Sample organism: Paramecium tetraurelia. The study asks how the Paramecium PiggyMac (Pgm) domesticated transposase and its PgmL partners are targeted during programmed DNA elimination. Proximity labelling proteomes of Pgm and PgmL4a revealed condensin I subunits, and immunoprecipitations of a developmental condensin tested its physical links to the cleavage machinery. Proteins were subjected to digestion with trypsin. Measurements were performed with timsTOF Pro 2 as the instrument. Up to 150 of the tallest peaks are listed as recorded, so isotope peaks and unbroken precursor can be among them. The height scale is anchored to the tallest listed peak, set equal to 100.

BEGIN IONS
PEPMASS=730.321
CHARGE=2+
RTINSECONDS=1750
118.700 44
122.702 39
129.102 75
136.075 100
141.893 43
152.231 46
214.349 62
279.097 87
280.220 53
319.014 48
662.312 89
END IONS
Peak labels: Y immonium (136.075), y7 (662.312), b2 (279.097), y1-H2O (129.102)
Candidate peptides:
  YDYEQVDSAGANK (prob. 60%)
  none of these (prob. 40%)
Measured neutral mass: 1458.627 Da